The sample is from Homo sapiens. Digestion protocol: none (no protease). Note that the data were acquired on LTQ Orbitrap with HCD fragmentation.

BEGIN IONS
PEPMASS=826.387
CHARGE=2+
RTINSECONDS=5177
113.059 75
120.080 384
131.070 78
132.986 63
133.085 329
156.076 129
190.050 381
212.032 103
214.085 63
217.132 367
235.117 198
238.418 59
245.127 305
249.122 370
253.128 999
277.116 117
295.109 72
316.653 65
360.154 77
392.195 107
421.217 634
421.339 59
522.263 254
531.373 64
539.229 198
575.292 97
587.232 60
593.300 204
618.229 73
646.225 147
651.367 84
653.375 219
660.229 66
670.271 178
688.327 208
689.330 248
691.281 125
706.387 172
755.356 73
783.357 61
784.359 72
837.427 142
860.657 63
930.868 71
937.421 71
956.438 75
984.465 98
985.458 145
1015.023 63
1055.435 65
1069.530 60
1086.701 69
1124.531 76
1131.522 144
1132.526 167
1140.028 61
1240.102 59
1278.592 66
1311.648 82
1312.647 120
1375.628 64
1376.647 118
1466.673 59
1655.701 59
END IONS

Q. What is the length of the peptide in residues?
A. The peptide is 14 residues long.

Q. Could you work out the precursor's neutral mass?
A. With 1.00728 as the proton mass, (m/z − 1.00728) × 2 = 1650.759 Da.

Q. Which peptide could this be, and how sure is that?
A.
  FEPFFM(ox)MIATPAPH 0.95

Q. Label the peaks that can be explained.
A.
120.080  F immonium
156.076  y1+
217.132  internal-PF-CO
235.117  y2-H2O+
245.127  internal-PF
249.122  a2+
253.128  y2+
277.116  b2+
295.109  internal-FM(ox)
392.195  internal-PFF
421.217  y4+
522.263  y5+
539.229  internal-PFFM(ox)
575.292  y6-H2O+
593.300  y6+
670.271  internal-PFFM(ox)M
688.327  y12++
706.387  y7+
783.357  internal-PFFM(ox)MI
837.427  y8+
984.465  y9+
1131.522  y10+
1132.526  y10+ 13C
1278.592  y11+
1311.648  y12-CH4SO+
1312.647  y12-CH4SO+ 13C

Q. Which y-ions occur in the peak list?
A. y1, y2, y4, y5, y6, y7, y8, y9, y10, y11 and y12.

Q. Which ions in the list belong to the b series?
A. b2.

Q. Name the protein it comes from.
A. N-acetylglucosamine-6-sulfatase (GNS, P15586), residues 222 to 235.